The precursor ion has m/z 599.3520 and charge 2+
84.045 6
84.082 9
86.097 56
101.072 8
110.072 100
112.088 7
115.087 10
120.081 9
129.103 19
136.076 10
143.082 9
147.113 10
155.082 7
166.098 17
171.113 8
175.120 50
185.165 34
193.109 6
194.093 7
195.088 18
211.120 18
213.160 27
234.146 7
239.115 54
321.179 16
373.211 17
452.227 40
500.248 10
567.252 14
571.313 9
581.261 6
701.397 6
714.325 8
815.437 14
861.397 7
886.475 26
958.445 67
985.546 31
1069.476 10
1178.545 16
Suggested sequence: VIVANAQVIDR, 0.99
Elemental formula: C52H92N16O16; Error: +1.4 ppm; Explained intensity: 33%; Cleavages seen: 5 of 10; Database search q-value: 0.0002; Protein: SAF domain-containing protein (SRIMR7_14400, A0ABY3YZW0); Organism: Streptomyces rimosus; Observed mass: 1196.689 Da; Stretches of unproven order: V1-I2, A6-D10
Fragment assignments:
- L/I immonium, 86.097
- y1, 175.120
- a2, 185.165
- y9, 985.546
- b2, 213.160
- y8, 886.475
- y7, 815.437
- Q immonium, 101.072
- R-NH3 immonium, 112.088
- y6, 701.397
- Q-NH3 immonium, 84.045

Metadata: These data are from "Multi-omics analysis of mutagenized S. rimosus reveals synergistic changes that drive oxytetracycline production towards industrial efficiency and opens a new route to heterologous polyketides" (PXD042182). Taxon: Streptomyces rimosus subsp. rimosus. Sample details: material: cells. Proteins were cut into peptides with trypsin. Run on Q Exactive HF. Peaks come from MaxQuant's processed lists, in which most multiply charged fragments are given as 1+.